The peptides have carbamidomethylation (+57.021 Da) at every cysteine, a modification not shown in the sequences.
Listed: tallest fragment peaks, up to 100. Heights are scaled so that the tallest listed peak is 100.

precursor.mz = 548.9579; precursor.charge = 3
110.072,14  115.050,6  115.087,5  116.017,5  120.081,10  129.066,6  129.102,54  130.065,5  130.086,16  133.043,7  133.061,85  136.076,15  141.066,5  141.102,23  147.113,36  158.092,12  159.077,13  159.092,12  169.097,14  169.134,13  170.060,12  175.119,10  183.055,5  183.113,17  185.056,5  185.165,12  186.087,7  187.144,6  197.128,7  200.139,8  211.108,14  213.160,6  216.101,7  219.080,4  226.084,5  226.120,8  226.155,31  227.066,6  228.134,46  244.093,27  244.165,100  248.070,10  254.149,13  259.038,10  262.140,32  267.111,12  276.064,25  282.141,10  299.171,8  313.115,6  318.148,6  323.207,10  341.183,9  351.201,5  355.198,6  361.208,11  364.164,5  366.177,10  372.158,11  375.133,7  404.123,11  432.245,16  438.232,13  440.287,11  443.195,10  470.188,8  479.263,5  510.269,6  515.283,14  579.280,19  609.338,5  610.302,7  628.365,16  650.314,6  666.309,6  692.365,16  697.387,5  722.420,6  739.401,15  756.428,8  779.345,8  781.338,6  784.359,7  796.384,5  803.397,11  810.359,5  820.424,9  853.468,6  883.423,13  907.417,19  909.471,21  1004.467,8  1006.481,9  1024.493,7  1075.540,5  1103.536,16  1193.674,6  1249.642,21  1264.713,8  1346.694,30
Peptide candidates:
1) INAPPKDPDEQPVPK, 0.99
Mods: none; Explained intensity: 36%; Cleavages seen: 9 of 14; Precursor neutral mass: 1643.852 Da
What each peak is:
147.113	y1+
244.165	y2+
440.287	y4+
697.387	y6+
909.471	y8+
1024.493	y9+
1249.642	y11+
1346.694	y12+
228.134	b2+
299.171	b3+
129.102	y1-H2O+
130.086	y1-NH3+
226.155	y2-H2O+
1006.481	y9-H2O+
211.108	b2-NH3+
282.141	b3-NH3+
200.139	a2+
323.207	int. PPK
341.183	int. PKD
438.232	int. PPKD
470.188	int. PDEQ
650.314	int. PPKDPD
666.309	int. PDEQPV

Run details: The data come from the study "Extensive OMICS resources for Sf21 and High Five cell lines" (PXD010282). Species listed for the study: Spodoptera frugiperda and Trichoplusia ni. Sample details: strain: Sf21; material: cells; extract: tryptic peptides, high pH reversed-phase prefractionated; method: MaxQuant Andromeda peak list, HCD FTMS. Protein cleavage by trypsin. Note that fragments of known charge are reported as if singly charged.